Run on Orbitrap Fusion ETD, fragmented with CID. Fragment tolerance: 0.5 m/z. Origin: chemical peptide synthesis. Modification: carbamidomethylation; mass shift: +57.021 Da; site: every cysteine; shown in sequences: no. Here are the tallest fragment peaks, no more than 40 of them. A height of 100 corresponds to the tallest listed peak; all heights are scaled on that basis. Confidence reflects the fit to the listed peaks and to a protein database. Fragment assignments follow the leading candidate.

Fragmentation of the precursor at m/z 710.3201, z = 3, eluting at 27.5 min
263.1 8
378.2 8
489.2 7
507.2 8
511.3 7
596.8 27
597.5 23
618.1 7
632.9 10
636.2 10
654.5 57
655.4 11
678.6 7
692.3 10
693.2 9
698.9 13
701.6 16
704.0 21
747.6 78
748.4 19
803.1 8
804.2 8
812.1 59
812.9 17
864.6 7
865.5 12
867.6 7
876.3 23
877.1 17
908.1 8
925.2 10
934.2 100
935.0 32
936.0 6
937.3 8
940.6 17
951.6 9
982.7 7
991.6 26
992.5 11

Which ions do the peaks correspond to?
865.5 -> y9, 511.3 -> y10²⁺ +R, 596.8 -> y12²⁺ +GN, 654.5 -> y13²⁺ +D, 704.0 -> y14²⁺ +V, 747.6 -> y15²⁺ +S, 812.1 -> y16²⁺ +E, 876.3 -> y17²⁺ +E, 934.2 -> y18²⁺ +D, 991.6 -> y19²⁺ +D, 263.1 -> b2 +FD, 378.2 -> b3 +D, 507.2 -> b4 +E, 636.2 -> b5 +E, 937.3 -> b8 +SVD, 632.9 -> b11²⁺ +GNR, 867.6 -> y17-H2O²⁺, 489.2 -> b4-H2O, 618.1 -> b5-H2O

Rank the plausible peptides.
FDDEESVDGNRPSSAASAFK
Confidence: firm, 99%

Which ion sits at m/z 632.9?
m/z 632.9 is labelled b11²⁺, which refers to the first 11 residues (FDDEESVDGNR), charge 2+.

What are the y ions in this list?
y9, y10, y12, y13, y14, y15, y16, y17, y18 and y19.